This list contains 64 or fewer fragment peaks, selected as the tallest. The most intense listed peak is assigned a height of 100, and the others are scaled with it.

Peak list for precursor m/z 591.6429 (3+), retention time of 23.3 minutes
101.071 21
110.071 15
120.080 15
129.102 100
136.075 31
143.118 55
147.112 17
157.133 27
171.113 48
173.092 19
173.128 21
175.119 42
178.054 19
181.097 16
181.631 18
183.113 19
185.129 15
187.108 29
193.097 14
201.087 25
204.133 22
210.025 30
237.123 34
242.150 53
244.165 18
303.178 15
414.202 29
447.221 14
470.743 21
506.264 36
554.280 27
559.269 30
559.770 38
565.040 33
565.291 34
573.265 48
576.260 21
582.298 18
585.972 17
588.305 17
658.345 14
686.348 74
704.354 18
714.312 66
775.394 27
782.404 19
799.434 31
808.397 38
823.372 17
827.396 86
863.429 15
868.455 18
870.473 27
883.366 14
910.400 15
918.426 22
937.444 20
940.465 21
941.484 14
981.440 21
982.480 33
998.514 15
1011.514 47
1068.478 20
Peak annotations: imm Q = 101.071, y1-H2O+ = 129.102, y1+ = 147.112, y3+ = 447.221, b5+ = 573.265, y4+ = 576.260, prec-NH3+++ = 585.972, b6+ = 686.348, y5+ = 704.354, y6+ = 775.394, b7-NH3+ = 782.404, b7+ = 799.434, b8+ = 870.473, b9+ = 998.514
Best candidate: ASREEILAQAKENE[Carbamidomethyl]K - 65%
Observed mass: 1771.907 Da

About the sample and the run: Material from Mus musculus was analysed. Sample details: material: keratinocytes; genotype: Cre-inducible TurboID-MAP3K1 transgenic. Protease used: trypsin. Tandem mass spectra were obtained on Orbitrap Eclipse by means of HCD fragmentation.